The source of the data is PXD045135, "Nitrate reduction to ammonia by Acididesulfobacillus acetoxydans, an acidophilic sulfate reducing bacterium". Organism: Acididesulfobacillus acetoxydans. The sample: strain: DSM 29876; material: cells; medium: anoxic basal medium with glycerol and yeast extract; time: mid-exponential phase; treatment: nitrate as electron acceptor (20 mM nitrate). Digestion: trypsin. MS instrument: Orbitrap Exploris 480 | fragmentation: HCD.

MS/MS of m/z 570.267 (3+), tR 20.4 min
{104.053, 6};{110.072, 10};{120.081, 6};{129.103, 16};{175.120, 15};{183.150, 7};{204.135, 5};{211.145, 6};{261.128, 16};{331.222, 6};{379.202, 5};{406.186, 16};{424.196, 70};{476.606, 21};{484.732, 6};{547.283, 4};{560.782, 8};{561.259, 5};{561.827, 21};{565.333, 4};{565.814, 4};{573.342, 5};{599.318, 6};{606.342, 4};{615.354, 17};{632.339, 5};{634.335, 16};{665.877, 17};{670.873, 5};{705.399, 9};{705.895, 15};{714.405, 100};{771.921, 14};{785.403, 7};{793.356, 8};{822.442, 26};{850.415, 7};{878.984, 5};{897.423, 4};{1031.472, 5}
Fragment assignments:
ion	m/z
y1 +R	175.120
y4 +DKE	547.283
y6 +DM	793.356
b5	599.318
b6 +W	785.403
b8 +MD	1031.472
imm. M	104.053
Possible sequences:
1. ALREEWMDMDKER (90%)
Formula: C71H113N21O24S2 | Theoretical neutral mass: 1707.7709 Da | Share of listed intensity explained: 10% | Bond coverage: 6 of 12 | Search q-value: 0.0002 | From protein: Single-stranded-DNA-specific exonuclease RecJ (DEACI_2372, A0A8S0Y369) | Species: Acididesulfobacillus acetoxydans | Residues whose order the peaks leave open: A1-E5, D10-E12